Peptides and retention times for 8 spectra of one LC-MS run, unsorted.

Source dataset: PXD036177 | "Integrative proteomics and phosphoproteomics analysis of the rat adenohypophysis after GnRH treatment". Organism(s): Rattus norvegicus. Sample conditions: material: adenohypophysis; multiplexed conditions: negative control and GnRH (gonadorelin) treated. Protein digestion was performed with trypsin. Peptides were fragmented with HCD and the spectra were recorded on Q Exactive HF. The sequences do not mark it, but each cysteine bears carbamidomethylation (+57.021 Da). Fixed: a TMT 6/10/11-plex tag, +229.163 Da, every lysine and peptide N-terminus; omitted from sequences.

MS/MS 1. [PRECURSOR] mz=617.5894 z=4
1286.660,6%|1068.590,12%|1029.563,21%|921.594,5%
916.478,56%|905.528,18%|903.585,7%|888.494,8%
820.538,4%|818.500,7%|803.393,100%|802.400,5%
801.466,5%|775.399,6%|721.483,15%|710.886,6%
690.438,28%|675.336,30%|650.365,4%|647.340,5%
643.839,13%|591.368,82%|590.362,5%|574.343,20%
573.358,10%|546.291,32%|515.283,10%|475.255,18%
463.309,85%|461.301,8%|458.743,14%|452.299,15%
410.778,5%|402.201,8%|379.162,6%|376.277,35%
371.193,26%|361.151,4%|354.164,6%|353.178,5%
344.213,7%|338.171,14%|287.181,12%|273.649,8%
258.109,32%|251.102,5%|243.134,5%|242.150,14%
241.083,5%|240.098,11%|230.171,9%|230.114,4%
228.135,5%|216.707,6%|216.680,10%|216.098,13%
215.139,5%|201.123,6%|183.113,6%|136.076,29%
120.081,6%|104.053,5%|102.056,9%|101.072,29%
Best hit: NMAEQIIQEIYSQVQSK, probability 0.99
Peaks accounted for:
ion	m/z
imm. Q	101.072
imm. E	102.056
imm. M	104.053
imm. Y	136.076
internal EI-CO	215.139
internal SQ	216.098
internal QV	228.135
internal EQ-CO	230.114
tag ion	230.171
internal EQ-H2O	240.098
internal QI	242.150
internal EI	243.134
internal YS	251.102
internal EQ	258.109
y3-H2O²⁺	287.181
b1	344.213
internal YSQ-H2O	361.151
internal EQI	371.193
y1	376.277
internal YSQ	379.162
y2	463.309
b2	475.255
b3	546.291
y3-H2O	573.358
y3-NH3	574.343
y3	591.368
a4	647.340
b4	675.336
y4	690.438
y10-H2O²⁺	710.886
a5	775.399
y5-NH3	801.466
b5	803.393
y5	818.500
y6-NH3	888.494
y6	905.528
b6	916.478
b7	1029.563
y7	1068.590
b9	1286.660
Eluted at 56.7 min

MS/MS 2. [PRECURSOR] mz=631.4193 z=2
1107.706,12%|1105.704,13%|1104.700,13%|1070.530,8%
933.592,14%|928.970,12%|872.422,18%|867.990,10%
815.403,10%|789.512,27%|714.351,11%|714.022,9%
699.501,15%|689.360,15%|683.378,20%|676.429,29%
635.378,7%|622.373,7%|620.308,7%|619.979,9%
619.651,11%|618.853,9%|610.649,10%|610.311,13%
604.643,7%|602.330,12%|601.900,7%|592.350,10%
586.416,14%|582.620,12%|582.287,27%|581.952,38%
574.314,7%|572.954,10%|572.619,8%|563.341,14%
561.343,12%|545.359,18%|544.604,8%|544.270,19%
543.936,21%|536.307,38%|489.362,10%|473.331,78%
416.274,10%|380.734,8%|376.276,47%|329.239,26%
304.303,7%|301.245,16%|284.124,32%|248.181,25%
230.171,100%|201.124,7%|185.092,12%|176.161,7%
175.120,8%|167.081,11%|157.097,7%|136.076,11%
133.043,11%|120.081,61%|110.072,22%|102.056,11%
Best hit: VSFLLPK, probability 0.99
Peaks accounted for:
ion	m/z
imm. F	120.081
tag ion	230.171
a1	301.245
b1	329.239
y1	376.276
b2	416.274
y2	473.331
b3	563.341
y3	586.416
b4	676.429
y4	699.501
b5	789.512
y6	933.592
Eluted at 48.1 min

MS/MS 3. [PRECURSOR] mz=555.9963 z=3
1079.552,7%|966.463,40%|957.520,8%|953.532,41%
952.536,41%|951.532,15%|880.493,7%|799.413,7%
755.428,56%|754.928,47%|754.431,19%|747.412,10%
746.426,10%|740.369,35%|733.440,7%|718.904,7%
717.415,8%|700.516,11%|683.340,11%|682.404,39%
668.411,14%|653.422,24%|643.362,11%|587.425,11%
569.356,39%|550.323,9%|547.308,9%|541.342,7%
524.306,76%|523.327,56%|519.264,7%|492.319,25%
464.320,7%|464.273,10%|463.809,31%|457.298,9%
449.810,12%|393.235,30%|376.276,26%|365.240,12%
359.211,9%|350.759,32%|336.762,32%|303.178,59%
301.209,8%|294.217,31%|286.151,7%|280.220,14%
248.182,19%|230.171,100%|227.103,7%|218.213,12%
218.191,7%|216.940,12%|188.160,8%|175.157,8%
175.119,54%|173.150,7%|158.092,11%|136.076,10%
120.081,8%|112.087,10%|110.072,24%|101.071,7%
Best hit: KLPEGPGPEQR, probability 0.99
Peaks accounted for:
ion	m/z
imm. Q	101.071
imm. R-NH3	112.087
y1-NH3	158.092
y1	175.119
tag ion	230.171
y2-NH3	286.151
b1²⁺	294.217
y2	303.178
b2²⁺	350.759
b4²⁺	463.809
b5²⁺	492.319
prec-NH3³⁺	550.323
b7²⁺	569.356
b1	587.425
b9²⁺	682.404
b2	700.516
y7	740.369
b10²⁺	746.426
y9	966.463
y10	1079.552
Eluted at 21.0 min

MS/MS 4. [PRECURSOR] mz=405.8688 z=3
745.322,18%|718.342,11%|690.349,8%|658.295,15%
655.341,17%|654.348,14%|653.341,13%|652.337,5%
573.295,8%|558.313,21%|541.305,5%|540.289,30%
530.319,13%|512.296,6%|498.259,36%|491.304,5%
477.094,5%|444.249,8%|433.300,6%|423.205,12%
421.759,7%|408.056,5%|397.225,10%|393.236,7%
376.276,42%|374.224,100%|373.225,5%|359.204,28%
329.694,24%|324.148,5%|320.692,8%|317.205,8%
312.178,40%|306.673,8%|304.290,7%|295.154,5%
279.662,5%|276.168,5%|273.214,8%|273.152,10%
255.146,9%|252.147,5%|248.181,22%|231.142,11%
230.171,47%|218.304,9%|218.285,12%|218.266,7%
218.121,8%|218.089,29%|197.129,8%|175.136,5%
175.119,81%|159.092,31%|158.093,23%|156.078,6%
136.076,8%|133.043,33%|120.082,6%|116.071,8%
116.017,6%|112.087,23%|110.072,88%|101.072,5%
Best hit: SGPSCWHR, probability 0.99
Peaks accounted for:
ion	m/z
imm. H	110.072
imm. R-NH3	112.087
imm. C(cam)	133.043
y1-NH3	158.093
imm. W	159.092
y1	175.119
tag ion	230.171
y2-NH3	295.154
y2	312.178
b1	317.205
internal WH	324.148
b2	374.224
y3	498.259
a4	530.319
b4	558.313
y4	658.295
a5	690.349
b5	718.342
y5	745.322
Eluted at 12.6 min

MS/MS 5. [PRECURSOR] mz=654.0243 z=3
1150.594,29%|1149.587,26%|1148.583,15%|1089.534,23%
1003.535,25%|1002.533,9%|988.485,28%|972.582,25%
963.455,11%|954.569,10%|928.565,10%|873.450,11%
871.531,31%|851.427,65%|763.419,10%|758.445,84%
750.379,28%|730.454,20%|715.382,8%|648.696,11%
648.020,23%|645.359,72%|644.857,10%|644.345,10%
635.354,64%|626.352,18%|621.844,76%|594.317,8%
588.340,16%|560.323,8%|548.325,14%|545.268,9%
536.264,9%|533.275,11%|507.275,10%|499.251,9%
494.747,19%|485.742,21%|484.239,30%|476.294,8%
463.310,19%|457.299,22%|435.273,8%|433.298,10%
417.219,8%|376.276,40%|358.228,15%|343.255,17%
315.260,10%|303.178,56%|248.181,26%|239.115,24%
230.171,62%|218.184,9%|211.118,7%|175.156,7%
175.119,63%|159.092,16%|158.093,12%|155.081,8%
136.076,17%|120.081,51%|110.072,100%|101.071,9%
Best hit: QVMGLITHTDSPYIR, probability 0.99
Peaks accounted for:
ion	m/z
imm. Q	101.071
imm. H	110.072
imm. Y	136.076
y1-NH3	158.093
y1	175.119
internal TH-CO	211.118
tag ion	230.171
internal TH	239.115
b1	358.228
b2	457.299
y8-H2O²⁺	485.742
y8²⁺	494.747
y9-H2O²⁺	536.264
y9²⁺	545.268
y4	548.325
b3	588.340
y5	635.354
b4	645.359
prec-H2O³⁺	648.020
a5	730.454
y6	750.379
b5	758.445
y7	851.427
b6	871.531
b7-H2O	954.569
b7	972.582
y8	988.485
y9	1089.534
Eluted at 41.9 min

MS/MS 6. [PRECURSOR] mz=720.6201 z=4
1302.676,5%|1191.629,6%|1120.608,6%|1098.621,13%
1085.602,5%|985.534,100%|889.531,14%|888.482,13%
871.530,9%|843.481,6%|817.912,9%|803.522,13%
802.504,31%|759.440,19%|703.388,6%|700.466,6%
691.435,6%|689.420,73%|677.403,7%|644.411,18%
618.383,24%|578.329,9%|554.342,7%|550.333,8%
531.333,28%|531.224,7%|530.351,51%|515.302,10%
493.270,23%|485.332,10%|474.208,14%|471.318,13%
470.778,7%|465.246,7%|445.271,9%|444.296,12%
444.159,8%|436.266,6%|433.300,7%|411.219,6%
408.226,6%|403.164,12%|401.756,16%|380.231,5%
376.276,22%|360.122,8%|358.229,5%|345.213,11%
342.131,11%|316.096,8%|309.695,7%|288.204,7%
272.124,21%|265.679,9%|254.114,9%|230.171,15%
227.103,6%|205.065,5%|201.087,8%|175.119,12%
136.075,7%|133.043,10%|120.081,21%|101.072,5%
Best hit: QLFALSCAAEEQGM[Oxidation]LPEDLSGVIR, probability 0.99
Peaks accounted for:
ion	m/z
imm. Q	101.072
imm. F	120.081
imm. C(cam)	133.043
y1	175.119
internal AE	201.087
internal GM[Oxidation]	205.065
internal PE	227.103
tag ion	230.171
internal AAE-H2O	254.114
internal AAE	272.124
y2	288.204
internal PED	342.131
b1	358.229
y4	444.296
b2	471.318
y9²⁺	493.270
y5	531.333
b3	618.383
y6	644.411
b4	689.420
y7	759.440
b5	802.504
b6-H2O	871.530
y8	888.482
b6	889.531
y9	985.534
y10	1098.621
b8	1120.608
b9	1191.629
y12	1302.676
Eluted at 50.7 min

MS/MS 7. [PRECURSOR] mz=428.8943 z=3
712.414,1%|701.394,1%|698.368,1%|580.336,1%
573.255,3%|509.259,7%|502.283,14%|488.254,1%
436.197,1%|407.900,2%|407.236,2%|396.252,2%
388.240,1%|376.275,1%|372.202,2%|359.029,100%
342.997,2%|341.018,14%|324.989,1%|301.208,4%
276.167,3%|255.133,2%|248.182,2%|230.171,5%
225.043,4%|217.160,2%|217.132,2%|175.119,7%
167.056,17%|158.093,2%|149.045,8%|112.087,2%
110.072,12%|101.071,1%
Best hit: GTNPLHM[Oxidation]NR, probability 0.99
Peaks accounted for:
ion	m/z
imm. H	110.072
imm. R-NH3	112.087
y1-NH3	158.093
y1	175.119
tag ion	230.171
y3-CH4SO	372.202
b2	388.240
y3	436.197
b3	502.283
y4-CH4SO	509.259
y4	573.255
b5	712.414
Eluted at 11.4 min

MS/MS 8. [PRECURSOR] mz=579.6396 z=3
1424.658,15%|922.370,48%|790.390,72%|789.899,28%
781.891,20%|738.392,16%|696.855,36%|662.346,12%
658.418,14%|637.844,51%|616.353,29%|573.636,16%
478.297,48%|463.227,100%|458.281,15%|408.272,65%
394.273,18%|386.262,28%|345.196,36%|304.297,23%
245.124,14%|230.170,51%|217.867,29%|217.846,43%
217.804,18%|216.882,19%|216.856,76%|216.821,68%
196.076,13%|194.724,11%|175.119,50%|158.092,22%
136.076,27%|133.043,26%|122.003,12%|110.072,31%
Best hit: DLKPCSDGSGSR, probability 0.99
Peaks accounted for:
ion	m/z
imm. C(cam)	133.043
y1-NH3	158.092
y1	175.119
tag ion	230.170
y2-NH3	245.124
b1	345.196
b3²⁺	408.272
b2	458.281
y5	463.227
prec-H2O³⁺	573.636
b7²⁺	637.844
y11²⁺	696.855
b10²⁺	738.392
b11²⁺	781.891
y9	922.370
Eluted at 17.0 min